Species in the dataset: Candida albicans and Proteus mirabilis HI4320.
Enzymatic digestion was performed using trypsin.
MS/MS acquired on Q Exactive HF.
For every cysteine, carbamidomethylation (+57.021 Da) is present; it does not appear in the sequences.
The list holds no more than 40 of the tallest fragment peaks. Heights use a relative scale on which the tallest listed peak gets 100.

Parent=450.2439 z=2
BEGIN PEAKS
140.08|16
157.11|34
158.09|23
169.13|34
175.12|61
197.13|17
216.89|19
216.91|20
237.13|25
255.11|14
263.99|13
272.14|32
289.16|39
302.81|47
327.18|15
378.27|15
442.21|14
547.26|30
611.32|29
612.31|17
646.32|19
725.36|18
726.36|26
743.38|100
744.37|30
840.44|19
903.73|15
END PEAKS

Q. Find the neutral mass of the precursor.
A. Neutral mass = 2 × (m/z − 1.00728) = 898.473 Da.

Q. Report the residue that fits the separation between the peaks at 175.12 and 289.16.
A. The distance between the peaks is 114.04, which fits the residue mass of asparagine (N), 114.04.

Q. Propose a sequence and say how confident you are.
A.
* RPVSGNNR (near certain, 99%)

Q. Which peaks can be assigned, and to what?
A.
- 175.12: y1
- 289.16: y2
- 547.26: y5
- 646.32: y6
- 743.38: y7
- 611.32: b6
- 725.36: b7
- 157.11: y1-H2O
- 158.09: y1-NH3
- 272.14: y2-NH3
- 726.36: y7-NH3
- 237.13: b2-NH3
- 169.13: internal PV-CO
- 197.13: internal PV

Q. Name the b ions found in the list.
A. b6 and b7.

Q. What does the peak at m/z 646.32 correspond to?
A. mz=646.32; ion=y6; description=the last 6 residues (VSGNNR), charge 1+